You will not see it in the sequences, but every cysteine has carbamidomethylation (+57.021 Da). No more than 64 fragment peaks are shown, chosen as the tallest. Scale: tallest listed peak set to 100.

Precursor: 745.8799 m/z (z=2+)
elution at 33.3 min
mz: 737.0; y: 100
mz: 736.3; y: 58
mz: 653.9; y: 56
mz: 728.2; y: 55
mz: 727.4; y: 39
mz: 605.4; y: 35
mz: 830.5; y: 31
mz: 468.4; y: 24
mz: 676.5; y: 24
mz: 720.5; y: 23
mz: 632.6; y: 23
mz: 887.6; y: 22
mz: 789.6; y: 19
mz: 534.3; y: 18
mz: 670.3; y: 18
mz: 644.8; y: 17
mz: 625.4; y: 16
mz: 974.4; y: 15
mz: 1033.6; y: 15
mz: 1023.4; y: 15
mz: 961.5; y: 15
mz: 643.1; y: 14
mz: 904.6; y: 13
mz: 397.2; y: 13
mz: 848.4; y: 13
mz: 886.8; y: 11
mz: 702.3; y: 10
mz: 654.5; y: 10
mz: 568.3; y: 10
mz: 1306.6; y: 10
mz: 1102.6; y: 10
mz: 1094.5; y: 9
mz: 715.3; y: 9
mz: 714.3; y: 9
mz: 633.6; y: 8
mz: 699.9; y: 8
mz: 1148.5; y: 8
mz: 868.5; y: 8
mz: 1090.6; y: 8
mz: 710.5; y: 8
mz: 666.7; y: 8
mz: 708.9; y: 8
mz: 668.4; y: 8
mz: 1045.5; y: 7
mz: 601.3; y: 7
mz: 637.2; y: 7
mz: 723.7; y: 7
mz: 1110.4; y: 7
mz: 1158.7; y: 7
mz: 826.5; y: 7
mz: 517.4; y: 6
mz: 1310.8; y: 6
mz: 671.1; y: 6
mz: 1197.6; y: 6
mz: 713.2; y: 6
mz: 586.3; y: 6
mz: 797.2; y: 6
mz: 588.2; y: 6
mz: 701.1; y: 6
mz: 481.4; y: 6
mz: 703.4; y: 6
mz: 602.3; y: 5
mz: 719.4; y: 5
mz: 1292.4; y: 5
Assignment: AIGTDEDLAHSSIR(+6) (confident)
Mods: a heavy SILAC label on R14 | Formula: C55[13C]6H101N19O24 | Calculated mass: 1489.7468 Da | Mass error: -1.1 ppm | Share of listed intensity explained: 42% | Bond coverage: 13 of 13 | Observed mass: 1489.745 Da
Assigned peaks: y4+ at 468.4, y9++ at 517.4, y5+ at 605.4, y11++ at 625.4, y12++ at 653.9, y6+ at 676.5, b7+ at 702.3, b7+ isotope at 703.4, y13++ at 710.5, prec-H2O++ at 737.0, y7+ at 789.6, b9-H2O+ at 868.5, y8-NH3+ at 887.6, y8+ at 904.6, b10+ at 1023.4, y9+ at 1033.6, b11+ at 1110.4, y10+ at 1148.5, b12+ at 1197.6, y12+ at 1306.6, b13+ at 1310.8

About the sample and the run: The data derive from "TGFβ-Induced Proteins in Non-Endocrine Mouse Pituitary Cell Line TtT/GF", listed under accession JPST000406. The sample derives from Mus musculus. The proteins underwent trypsin digestion. Measurements were performed with LTQ Orbitrap as the instrument. Fragment tolerance: 0.5 m/z.